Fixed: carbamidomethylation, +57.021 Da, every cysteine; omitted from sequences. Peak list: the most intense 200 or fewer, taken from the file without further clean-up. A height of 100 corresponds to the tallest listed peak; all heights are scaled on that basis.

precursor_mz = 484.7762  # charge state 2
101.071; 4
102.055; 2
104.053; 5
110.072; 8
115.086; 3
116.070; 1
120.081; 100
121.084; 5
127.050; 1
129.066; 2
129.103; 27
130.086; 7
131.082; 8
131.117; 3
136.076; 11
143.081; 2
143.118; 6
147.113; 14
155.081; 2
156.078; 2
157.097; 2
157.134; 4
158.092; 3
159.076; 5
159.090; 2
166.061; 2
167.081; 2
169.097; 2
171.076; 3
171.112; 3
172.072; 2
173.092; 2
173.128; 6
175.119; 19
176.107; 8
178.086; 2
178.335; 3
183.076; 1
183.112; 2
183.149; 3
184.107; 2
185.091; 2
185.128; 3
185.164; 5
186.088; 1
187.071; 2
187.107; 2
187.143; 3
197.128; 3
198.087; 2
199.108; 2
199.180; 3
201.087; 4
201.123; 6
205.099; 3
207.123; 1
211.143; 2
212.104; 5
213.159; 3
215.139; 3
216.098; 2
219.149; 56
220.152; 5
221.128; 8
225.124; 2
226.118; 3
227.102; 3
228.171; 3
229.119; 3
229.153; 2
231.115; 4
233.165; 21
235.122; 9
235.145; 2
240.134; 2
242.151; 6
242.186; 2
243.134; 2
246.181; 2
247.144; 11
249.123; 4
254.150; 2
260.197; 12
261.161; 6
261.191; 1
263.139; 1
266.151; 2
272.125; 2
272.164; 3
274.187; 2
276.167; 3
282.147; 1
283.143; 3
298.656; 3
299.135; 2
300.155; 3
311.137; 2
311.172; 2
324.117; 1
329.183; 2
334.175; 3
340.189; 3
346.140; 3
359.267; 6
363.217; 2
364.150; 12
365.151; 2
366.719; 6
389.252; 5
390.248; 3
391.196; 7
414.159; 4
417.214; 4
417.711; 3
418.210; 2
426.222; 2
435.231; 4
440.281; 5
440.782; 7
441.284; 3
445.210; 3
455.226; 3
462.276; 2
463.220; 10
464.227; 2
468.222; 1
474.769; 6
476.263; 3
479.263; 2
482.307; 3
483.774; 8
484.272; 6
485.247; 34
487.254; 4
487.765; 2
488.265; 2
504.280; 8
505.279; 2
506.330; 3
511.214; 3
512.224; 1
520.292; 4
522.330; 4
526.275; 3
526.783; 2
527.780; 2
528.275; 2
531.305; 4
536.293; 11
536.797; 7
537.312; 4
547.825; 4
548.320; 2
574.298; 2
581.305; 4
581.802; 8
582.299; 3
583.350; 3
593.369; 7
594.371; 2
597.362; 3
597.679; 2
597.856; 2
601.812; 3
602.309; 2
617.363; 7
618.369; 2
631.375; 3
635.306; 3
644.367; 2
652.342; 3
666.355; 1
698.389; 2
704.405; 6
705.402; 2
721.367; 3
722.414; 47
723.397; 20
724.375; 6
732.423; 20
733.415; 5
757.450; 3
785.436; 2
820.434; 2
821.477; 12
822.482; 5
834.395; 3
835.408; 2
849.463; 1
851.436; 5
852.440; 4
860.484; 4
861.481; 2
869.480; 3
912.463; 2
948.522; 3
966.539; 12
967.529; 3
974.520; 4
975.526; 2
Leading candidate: FVEAYVLK
Assignment confidence: firm
Elemental formula: C48H73N9O12 | Precursor mass error: -0.0 ppm | Share of listed intensity explained: 37% | Cleavages seen: 7 of 7 | From protein: 23S rRNA (guanosine-2'-O-)-methyltransferase RlmB (rlmB, Q9KNY2) | Residues: 23-30 | Organism: Vibrio cholerae | Measured neutral mass: 967.538 Da
Peak annotations: E immonium 102.055 | F immonium 120.081 | F immonium 13C 121.084 | y1-H2O 129.103 | y1-NH3 130.086 | Y immonium 136.076 | y1 147.113 | a2 219.149 | a2 13C 220.152 | y2-H2O 242.186 | b2 247.144 | y2 260.197 | int. VEA-H2O 282.147 | int. VEA 300.155 | int. AYV 334.175 | int. EAY-H2O 346.140 | y3 359.267 | int. EAY 364.150 | int. EAY 13C 365.151 | int. VEAY 463.220 | int. VEAY 13C 464.227 | precursor-NH3 2+ 476.263 | y4 522.330 | y5 593.369 | y5 13C 594.371 | y6-H2O 704.405 | y6 722.414 | y7 821.477 | y7 13C 822.482
Probably co-isolated: SALQSLQGEFSKR (3+, m/z 484.26): b2 159.076 | y1 175.119 | y3 390.248 | b5 487.254 | y4 537.312 | y5 666.355 | y7 851.436

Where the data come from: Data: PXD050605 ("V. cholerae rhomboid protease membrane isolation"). Species: Vibrio cholerae O1 biovar El Tor str. N16961. Experimental condition: strain: N16961; material: membrane fraction; fraction: gel band 10. The digesting enzyme was trypsin. Instrument for these spectra: Orbitrap Fusion Lumos.